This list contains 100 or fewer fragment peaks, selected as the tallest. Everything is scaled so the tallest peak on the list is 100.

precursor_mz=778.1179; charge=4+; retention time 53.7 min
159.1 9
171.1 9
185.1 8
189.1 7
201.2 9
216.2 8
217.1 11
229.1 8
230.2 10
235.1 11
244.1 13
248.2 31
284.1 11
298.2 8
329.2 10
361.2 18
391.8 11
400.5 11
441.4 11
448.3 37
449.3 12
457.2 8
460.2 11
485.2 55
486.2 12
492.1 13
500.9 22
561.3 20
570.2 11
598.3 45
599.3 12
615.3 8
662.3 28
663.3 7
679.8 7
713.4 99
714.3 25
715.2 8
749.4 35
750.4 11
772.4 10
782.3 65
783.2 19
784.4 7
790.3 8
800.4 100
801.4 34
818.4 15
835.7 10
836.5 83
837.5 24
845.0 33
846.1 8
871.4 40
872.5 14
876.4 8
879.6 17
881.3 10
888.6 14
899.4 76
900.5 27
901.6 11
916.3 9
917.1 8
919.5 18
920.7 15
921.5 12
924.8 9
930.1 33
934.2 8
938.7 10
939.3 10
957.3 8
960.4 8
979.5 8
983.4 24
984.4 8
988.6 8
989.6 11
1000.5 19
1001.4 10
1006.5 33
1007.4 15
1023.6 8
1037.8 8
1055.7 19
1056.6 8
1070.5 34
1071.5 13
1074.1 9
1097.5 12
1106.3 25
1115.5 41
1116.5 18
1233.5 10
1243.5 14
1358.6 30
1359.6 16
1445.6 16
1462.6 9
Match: RD(cam)GVLDSVTDQDSKDSTYSM(ox)SSTLSLTK
Reliability: 40%
Alternative assignments: (cam)-RDGVLDSVTDQDSKDSTYSM(ox)SSTLSLTK (30%); other (30%)
Neutral mass: 3108.442 Da
Labelled peaks, taking the likeliest candidate: 800.4 [b7] | 713.4 [b6] | 836.5 [y8] | 899.4 [b8] | 782.3 [b7-18] | 485.2 [b4] | 598.3 [b5] | 1115.5 [b10] | 871.4 [a8] | 448.3 [y4] | 749.4 [y7] | 1070.5 [y10] | 801.4 [b7 iso1] | 845.0 [b15(2+)] | 930.1 [b17-18(2+)] | 248.2 [y2] | 1358.6 [b12] | 662.3 [y6] | 900.5 [b8 iso1] | 714.3 [b6 iso1] | 1106.3 [y20(2+)] | 983.4 [y9 or b9-17] | 837.5 [y8 iso1] | 500.9 [b9(2+)] | 561.3 [y5] | 783.2 [b7-18 iso1] | 1000.5 [b9] | 1055.7 [y19(2+)] | 361.2 [y3] | 1116.5 [b10 iso1] | 879.6 [b16-18(2+)] | 1359.6 [b12 iso1] | 1445.6 [b13] | 888.6 [b16(2+)] | 1243.5 [b11] | 1071.5 [y10 iso1] | 449.3 [y4 iso1] | 599.3 [b5 iso1] | 486.2 [b4 iso1] | 750.4 [y7 iso1] | 1233.5 [y11] | 772.4 [a7] | 329.2 [b2] | 1001.4 [b9 iso1] | 934.2 [y17(2+)] | 876.4 [y16(2+)] | 663.3 [y6 iso1] | 679.8 [b12(2+)]

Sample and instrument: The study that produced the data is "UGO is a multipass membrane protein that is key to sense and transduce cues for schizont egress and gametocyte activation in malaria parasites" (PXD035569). Species sampled: Plasmodium berghei ANKA. Conditions of this sample: strain: ANKA; material: purified gametocytes; extract: co-immunoprecipitation, on-bead trypsin digest. The peptides come from proteins digested with trypsin. Spectra from Orbitrap Fusion Lumos. The fragment scans are low resolution (about ±0.5 m/z).